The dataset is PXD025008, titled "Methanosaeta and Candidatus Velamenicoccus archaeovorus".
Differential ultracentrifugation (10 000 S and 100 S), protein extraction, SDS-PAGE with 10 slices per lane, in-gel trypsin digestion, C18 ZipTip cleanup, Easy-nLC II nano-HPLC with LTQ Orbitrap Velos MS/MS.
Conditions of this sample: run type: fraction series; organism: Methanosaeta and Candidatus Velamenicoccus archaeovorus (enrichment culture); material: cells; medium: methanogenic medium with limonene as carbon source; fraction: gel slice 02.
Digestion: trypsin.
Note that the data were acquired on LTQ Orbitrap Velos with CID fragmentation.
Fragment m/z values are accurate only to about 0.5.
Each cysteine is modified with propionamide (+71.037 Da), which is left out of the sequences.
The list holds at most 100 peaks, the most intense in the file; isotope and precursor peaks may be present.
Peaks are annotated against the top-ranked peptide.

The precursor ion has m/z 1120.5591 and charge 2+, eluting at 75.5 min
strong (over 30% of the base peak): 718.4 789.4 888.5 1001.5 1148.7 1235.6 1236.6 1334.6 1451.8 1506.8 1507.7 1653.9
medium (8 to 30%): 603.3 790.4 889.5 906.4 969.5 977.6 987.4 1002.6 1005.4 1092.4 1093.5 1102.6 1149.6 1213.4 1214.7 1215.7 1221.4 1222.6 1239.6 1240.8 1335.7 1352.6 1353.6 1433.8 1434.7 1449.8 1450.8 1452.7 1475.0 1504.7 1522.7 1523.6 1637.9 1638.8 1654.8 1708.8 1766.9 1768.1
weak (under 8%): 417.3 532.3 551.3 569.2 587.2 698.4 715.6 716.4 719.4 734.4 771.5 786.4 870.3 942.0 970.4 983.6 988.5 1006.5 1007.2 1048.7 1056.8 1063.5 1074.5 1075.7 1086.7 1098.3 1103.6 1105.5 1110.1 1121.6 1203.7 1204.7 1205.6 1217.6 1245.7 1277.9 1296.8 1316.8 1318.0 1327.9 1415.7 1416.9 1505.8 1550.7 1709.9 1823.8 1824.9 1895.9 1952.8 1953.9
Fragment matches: [(417.3, "y3 +ELR"), (532.3, "y4 +D"), (603.3, "y5 +A"), (718.4, "y6 +D"), (789.4, "y7 +A"), (888.5, "y8 +V"), (1001.5, "y9 +L"), (1148.7, "y10 +F"), (1235.6, "y11 +S"), (1334.6, "y12 +V"), (1449.8, "y13 +D"), (1506.8, "y14 +G"), (1653.9, "y15 +F"), (1766.9, "y16 +I"), (1895.9, "y17 +E"), (1048.7, "y19²⁺ +TV"), (587.2, "b6"), (734.4, "b7 +F"), (906.4, "b9 +GD"), (1005.4, "b10 +V"), (1092.4, "b11 +S"), (1239.6, "b12 +F"), (1352.6, "b13 +L"), (1451.8, "b14 +V"), (1522.7, "b15 +A"), (1637.9, "b16 +D"), (1708.8, "b17 +A"), (1823.8, "b18 +D"), (1952.8, "b19 +E"), (870.3, "y8-H2O"), (983.6, "y9-H2O"), (1217.6, "y11-H2O"), (1316.8, "y12-H2O"), (569.2, "b6-H2O"), (716.4, "b7-H2O"), (987.4, "b10-H2O"), (1074.5, "b11-H2O"), (1433.8, "b14-H2O"), (1504.7, "b15-H2O"), (719.4, "y6+i"), (790.4, "y7+i"), (889.5, "y8+i"), (988.5, "b10-H2O+i"), (1002.6, "y9+i"), (1006.5, "b10+i"), (1093.5, "b11+i"), (1149.6, "y10+i"), (1236.6, "y11+i"), (1240.8, "b12+i"), (1318.0, "y12-H2O+i"), (1335.7, "y12+i"), (1353.6, "b13+i"), (1434.7, "b14-H2O+i"), (1450.8, "y13+i"), (1452.7, "b14+i"), (1505.8, "b15-H2O+i"), (1507.7, "y14+i"), (1523.6, "b15+i"), (1638.8, "b16+i"), (1654.8, "y15+i"), (1709.9, "b17+i"), (1824.9, "b18+i"), (1953.9, "b19+i")]
Candidates, best first:
1. GSTVEIFGDVSFLVADADELR: 0.99
Modifications: none
Formula: C99H154N24O35
Matched intensity: 84%
Backbone bonds with an ion: 17 of 20